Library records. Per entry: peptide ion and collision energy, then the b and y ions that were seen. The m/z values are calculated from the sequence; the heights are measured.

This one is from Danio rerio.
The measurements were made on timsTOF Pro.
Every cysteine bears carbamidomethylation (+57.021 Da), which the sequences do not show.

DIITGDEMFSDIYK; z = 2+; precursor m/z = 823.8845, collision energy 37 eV
1. 229.118 100 "b2"
2. 310.176 29 "y2"
3. 342.202 33 "b3"
4. 443.250 18 "b4"
5. 625.319 67 "y5"
6. 772.388 19 "y6"
7. 903.428 29 "y7"
8. 1204.519 8 "y10"
9. 1305.567 8 "y11"

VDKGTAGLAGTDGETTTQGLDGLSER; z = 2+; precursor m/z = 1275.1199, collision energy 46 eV
1. 304.162 58 "y2"
2. 391.194 100 "y3"
3. 400.219 45 "b4"
4. 501.267 36 "b5"
5. 561.299 82 "y5"
6. 572.304 71 "b6"
7. 676.326 18 "y6"
8. 742.409 33 "b8"
9. 789.410 47 "y7"
10. 813.446 75 "b9"
11. 846.432 16 "y8"
12. 870.468 40 "b10"
13. 971.516 45 "b11"
14. 974.490 56 "y9"
15. 1277.633 95 "y12"
16. 1373.654 20 "b15"

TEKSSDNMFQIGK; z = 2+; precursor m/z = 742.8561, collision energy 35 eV
1. 204.134 96 "y2"
2. 231.098 72 "b2"
3. 317.218 100 "y3"
4. 359.193 68 "b3"
5. 445.277 43 "y4"
6. 446.225 90 "b4"
7. 533.257 84 "b5"
8. 592.345 15 "y5"
9. 648.284 76 "b6"
10. 762.326 31 "b7"
11. 837.429 69 "y7"
12. 893.367 29 "b8"
13. 952.456 34 "y8"
14. 1039.488 34 "y9"
15. 1040.435 41 "b9"
16. 1126.520 40 "y10"
17. 1254.615 15 "y11"

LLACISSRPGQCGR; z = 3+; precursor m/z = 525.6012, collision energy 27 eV
1. 227.175 12 "b2"
2. 298.213 36 "b3"
3. 337.656 34 "y6^2"
4. 392.171 86 "y3"
5. 459.222 100 "y8^2"
6. 502.738 64 "y9^2"
7. 559.280 80 "y10^2"
8. 577.251 27 "y5"
9. 639.296 85 "y11^2"
10. 672.332 59 "b12^2"
11. 674.304 43 "y6"
12. 674.814 76 "y12^2"
13. 731.356 84 "y13^2"

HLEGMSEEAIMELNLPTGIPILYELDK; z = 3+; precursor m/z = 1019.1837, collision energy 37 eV
1. 375.224 62 "y3"
2. 457.190 51 "b8^2"
3. 492.708 68 "b9^2"
4. 495.779 80 "y8^2"
5. 504.266 73 "y4"
6. 549.250 61 "b10^2"
7. 568.255 85 "b5"
8. 614.770 78 "b11^2"
9. 631.356 70 "y11^2"
10. 655.287 44 "b6"
11. 667.330 34 "y5"
12. 679.292 100 "b12^2"
13. 679.882 37 "y12^2"
14. 735.834 56 "b13^2"
15. 736.424 56 "y13^2"
16. 780.414 51 "y6"
17. 784.329 51 "b7"
18. 792.855 59 "b14^2"
19. 849.397 41 "b15^2"
20. 897.924 58 "b16^2"
21. 913.372 14 "b8"
22. 948.448 57 "b17^2"
23. 976.958 58 "b18^2"
24. 980.029 46 "y17^2"
25. 984.409 23 "b9"
26. 990.551 41 "y8"
27. 1033.500 28 "b19^2"
28. 1072.090 46 "y19^2"
29. 1082.027 11 "b20^2"
30. 1097.493 25 "b10"
31. 1138.569 29 "b21^2"
32. 1228.534 48 "b11"
33. 1261.704 11 "y11"
34. 1358.757 27 "y12"
35. 1470.660 56 "b13"

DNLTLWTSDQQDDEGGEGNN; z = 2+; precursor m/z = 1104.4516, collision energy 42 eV
1. 230.077 28 "b2"
2. 247.104 60 "y2"
3. 304.125 59 "y3"
4. 343.161 58 "b3"
5. 433.168 8 "y4"
6. 444.209 75 "b4"
7. 490.189 22 "y5"
8. 547.211 60 "y6"
9. 557.293 100 "b5"
10. 676.253 35 "y7"
11. 743.372 75 "b6"
12. 791.280 64 "y8"
13. 844.420 36 "b7"
14. 906.307 78 "y9"
15. 931.452 19 "b8"
16. 1034.366 20 "y10"
17. 1046.479 57 "b9"
18. 1162.424 24 "y11"
19. 1174.537 8 "b10"
20. 1277.451 11 "y12"
21. 1302.596 8 "b11"
22. 1364.483 76 "y13"
23. 1417.623 14 "b12"
24. 1465.531 9 "y14"

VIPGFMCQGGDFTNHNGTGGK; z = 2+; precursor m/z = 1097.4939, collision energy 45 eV
1. 310.213 67 "b3"
2. 362.203 100 "y4"
3. 419.225 28 "y5"
4. 514.302 29 "b5"
5. 533.268 49 "y6"
6. 645.343 14 "b6"
7. 670.327 14 "y7"
8. 784.370 89 "y8"
9. 805.374 17 "b7"
10. 885.417 29 "y9"
11. 933.432 12 "b8"
12. 990.454 12 "b9"
13. 1032.486 47 "y10"
14. 1162.502 31 "b11"

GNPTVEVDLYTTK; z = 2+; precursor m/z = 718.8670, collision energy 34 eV
1. 269.124 26 "b3"
2. 349.208 37 "y3"
3. 370.172 39 "b4"
4. 469.241 41 "b5"
5. 512.271 66 "y4"
6. 598.283 21 "b6"
7. 625.356 40 "y5"
8. 697.352 4 "b7"
9. 740.383 71 "y6"
10. 812.378 5 "b8"
11. 839.451 82 "y7"
12. 925.463 4 "b9"
13. 968.494 100 "y8"
14. 1067.562 31 "y9"
15. 1168.610 5 "y10"
16. 1265.662 19 "y11"